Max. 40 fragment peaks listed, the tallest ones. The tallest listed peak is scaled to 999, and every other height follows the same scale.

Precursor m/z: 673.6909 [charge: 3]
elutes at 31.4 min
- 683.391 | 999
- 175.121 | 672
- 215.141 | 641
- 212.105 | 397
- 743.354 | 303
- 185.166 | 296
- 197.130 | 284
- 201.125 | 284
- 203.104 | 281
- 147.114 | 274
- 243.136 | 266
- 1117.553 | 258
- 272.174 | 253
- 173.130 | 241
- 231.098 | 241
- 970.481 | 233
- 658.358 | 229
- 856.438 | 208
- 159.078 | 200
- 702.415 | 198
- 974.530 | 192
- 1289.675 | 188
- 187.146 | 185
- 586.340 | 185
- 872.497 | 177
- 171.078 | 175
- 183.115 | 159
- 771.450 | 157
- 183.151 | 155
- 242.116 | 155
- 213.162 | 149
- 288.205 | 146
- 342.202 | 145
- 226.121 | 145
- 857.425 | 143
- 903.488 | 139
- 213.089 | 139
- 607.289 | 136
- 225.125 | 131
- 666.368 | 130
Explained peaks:
| m/z | ion |
|---|---|
| 175.121 | y1 |
| 586.340 | y6 |
| 683.391 | y7 |
| 342.202 | y7(2+) |
| 1289.675 | y13 |
| 243.136 | b2 |
| 666.368 | y7-NH3 |
| 225.125 | b2-H2O |
| 215.141 | a2 |
| 607.289 | internal PESGHV |
Proposed peptides:
1) EILPNYPESGHVPPLSGGR [0.90]
Modifications: none
Chemical formula: C90H139N25O28
Calculated monoisotopic mass: 2018.0221 Da
Explained intensity: 35%
Cleavages seen: 5 of 18
Protein: Nidogen-2 (Nid2, B5DFC9)
Position in protein: 460-478
Organism: Rattus norvegicus
Order not fixed by the main ion series: E1-I2, L3-Y6, P7-V12, P14-G18
Apparently also in the isolation window: TEFNLNQYYR, charge 2, m/z 674.33; its peaks: b2 231.098, y5 743.354, y6 856.438, y7 970.481, y8 1117.553

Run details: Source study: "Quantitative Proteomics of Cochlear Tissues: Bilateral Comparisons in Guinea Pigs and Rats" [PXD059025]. Species listed for the study: Rattus norvegicus and Cavia porcellus. Digestion: trypsin. Precursors were fragmented using HCD; instrument: Q Exactive.